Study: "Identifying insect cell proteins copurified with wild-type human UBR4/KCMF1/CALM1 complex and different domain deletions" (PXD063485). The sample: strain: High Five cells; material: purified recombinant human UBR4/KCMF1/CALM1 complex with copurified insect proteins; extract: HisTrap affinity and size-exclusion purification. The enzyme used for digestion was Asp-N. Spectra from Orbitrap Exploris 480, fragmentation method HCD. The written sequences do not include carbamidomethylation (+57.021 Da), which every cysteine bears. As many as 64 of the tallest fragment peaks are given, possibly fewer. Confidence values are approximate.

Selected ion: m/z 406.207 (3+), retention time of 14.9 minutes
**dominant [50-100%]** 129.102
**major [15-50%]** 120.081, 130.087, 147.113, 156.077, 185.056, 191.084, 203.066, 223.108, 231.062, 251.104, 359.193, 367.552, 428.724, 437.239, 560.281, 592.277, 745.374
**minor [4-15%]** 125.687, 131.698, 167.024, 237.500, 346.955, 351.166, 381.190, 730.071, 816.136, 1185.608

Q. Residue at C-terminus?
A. Lysine, K.

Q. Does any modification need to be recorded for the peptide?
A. Modifications to report: none.

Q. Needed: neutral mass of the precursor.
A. The value is 1215.599 Da, the product of (m/z − 1.00728) and 3.

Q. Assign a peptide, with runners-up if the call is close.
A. DDIKEEKPDK (99%)

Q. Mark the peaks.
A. 147.113 (y1); 359.193 (y3); 745.374 (y6); 437.239 (y7++); 231.062 (b2); 129.102 (y1-H2O); 130.087 (y1-NH3); 428.724 (y7-NH3++); 203.066 (a2)

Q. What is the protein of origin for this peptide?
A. Chromodomain-helicase-DNA-binding protein Mi-2 homolog isoform X1 (LOC113504594, A0A7E5WPT3), residues 1590 to 1599.